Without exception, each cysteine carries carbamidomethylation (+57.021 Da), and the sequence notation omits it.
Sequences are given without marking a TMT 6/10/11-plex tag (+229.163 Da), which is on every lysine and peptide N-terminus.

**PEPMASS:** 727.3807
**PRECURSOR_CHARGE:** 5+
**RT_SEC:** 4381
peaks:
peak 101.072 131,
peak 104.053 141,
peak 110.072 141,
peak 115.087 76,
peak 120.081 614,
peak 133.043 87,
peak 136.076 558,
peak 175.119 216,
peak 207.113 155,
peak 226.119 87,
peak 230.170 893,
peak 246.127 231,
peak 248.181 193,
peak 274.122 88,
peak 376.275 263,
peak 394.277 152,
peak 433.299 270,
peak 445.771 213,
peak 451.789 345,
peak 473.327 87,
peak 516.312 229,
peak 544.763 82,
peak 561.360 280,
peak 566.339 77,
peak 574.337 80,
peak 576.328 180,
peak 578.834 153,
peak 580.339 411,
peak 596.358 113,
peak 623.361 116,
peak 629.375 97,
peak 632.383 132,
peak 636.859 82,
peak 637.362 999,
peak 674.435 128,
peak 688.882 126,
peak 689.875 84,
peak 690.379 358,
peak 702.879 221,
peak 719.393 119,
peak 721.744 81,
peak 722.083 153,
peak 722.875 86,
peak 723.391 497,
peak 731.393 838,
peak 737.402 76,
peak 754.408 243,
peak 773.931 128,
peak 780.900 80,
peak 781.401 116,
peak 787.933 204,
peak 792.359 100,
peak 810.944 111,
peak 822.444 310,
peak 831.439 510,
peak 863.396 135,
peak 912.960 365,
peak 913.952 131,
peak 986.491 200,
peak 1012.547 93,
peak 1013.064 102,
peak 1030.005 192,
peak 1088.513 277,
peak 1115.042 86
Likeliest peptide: SLKDEQNMGLSFYTDKPQATQEQMR
Estimated confidence: 0.99
Other possibilities: none
Modifications: only the fixed ones | Chemical formula: C148[13C]12H257N38[15N]3O50S2 | Share of listed intensity explained: 65% | Bond coverage: 16 of 24 | Measured neutral mass: 3631.867 Da | Specificity: one end was not made by the enzyme
Explained peaks: 101.072 (imm. Q) | 104.053 (imm. M) | 120.081 (imm. F) | 136.076 (imm. Y) | 175.119 (y1) | 226.119 (internal-PQ) | 230.170 (tag ion) | 394.277 (b3 2+) | 451.789 (b4 2+) | 516.312 (b5 2+) | 544.763 (y9 2+) | 574.337 (internal-TDK) | 580.339 (b6 2+) | 637.362 (b7 2+) | 702.879 (b8 2+) | 722.875 (b9-NH3 2+) | 723.391 (y10 2+) | 731.393 (b9 2+) | 737.402 (internal-YTDK) | 780.900 (y11 2+) | 781.401 (y11 2+ isotope) | 787.933 (b10 2+) | 792.359 (y6) | 822.444 (b11-H2O 2+) | 831.439 (b11 2+) | 863.396 (y7) | 912.960 (y13 2+) | 986.491 (y14 2+) | 1030.005 (y15 2+) | 1088.513 (y9) | 1115.042 (y17 2+)

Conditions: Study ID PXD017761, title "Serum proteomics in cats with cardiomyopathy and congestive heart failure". Sample source (organism): Felis catus. The sample: material: serum. The protein sample was treated with trypsin for digestion. Source instrument: Q Exactive.